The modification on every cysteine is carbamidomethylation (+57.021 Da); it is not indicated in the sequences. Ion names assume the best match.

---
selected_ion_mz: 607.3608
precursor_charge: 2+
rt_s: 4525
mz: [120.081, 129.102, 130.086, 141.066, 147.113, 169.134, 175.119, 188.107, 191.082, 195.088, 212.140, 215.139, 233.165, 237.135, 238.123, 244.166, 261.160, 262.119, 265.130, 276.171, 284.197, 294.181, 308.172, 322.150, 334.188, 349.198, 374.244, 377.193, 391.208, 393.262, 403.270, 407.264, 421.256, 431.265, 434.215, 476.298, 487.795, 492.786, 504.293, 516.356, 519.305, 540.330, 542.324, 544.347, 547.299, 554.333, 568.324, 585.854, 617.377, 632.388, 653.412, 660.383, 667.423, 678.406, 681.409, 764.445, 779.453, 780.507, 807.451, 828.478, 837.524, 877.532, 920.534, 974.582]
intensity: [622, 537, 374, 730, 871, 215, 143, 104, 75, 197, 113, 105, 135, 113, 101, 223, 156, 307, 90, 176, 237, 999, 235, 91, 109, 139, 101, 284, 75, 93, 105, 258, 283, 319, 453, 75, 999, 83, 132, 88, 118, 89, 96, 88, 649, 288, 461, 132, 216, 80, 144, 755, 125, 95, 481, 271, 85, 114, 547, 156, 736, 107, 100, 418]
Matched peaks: Imm-F 120.08; y1-H2O 129.10; y1-NH3 130.09; b1 141.07; y1 147.11; internal-HG 195.09; a2 212.14; internal-IF-CO 233.17; internal-VH 237.14; internal-IF 261.16; y2-H2O 276.17; internal-GLI 284.20; y2 294.18; internal-HGL 308.17; a3 349.20; internal-LIF 374.24; b3 377.19; y3 407.26; internal-HGLI 421.26; internal-GLIF 431.27; b4 434.22; y8^2+ 487.80; a5 519.31; b5 547.30; y4 554.33; a6 632.39; b6 660.38; y5 667.42; a7 779.45; y6 780.51; b7 807.45; y7 837.52; b8 920.53; y8 974.58
Ranked matches:
#1 (carb)-PVHGLIFLFK (prob. 0.99)
Modified residues: carbamylation on the N-terminus; Formula: C61H92N14O12; Calculated monoisotopic mass: 1212.7019 Da; Error: +4.2 ppm; Share of listed intensity explained: 73%; From protein: Ubiquitin carboxyl-terminal hydrolase isozyme L5 (UCHL5, Q9Y5K5); Position in protein: 48-57; Organism: Homo sapiens; Precursor neutral mass: 1212.707 Da

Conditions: Source organism: Homo sapiens. Experimental condition: clinical group: histologically normal; time: adult; material: CD4+ T cells; extract: basic reversed-phase peptide fractionation; method: basic reversed-phase fractionation, LTQ Orbitrap Elite; fraction: 04. enzyme=trypsin. Fragmentation was carried out by HCD.